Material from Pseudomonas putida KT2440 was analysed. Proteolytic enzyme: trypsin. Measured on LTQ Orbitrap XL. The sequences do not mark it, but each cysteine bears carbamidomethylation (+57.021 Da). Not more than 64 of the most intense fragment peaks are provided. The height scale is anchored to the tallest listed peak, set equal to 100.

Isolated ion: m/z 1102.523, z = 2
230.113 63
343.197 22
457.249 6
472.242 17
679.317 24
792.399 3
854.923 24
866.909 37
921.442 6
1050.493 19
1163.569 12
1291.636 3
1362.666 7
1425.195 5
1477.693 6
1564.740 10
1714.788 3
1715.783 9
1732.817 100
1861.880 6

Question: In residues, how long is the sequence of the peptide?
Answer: It has 20 residues.

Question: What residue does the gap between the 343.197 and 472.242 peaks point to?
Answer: The separation is 129.045, consistent with glutamate (E) at residue mass 129.043.

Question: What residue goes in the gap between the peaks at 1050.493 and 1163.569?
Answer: The observed gap, 113.076, agrees with the residue mass of leucine or isoleucine (L/I), 113.084.

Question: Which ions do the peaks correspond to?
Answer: 679.317 (y6), 792.399 (y7), 921.442 (y8), 1050.493 (y9), 1163.569 (y10), 1291.636 (y11), 1362.666 (y12), 1477.693 (y13), 1564.740 (y14), 1732.817 (y16), 866.909 (y16²⁺), 1861.880 (y17), 230.113 (b2), 343.197 (b3), 472.242 (b4), 1714.788 (y16-H2O), 1715.783 (y16-NH3)

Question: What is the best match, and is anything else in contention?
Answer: TQLEPASDAQIEEISACVSR [almost certain, 99%]

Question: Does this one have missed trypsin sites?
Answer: Missed sites: 0.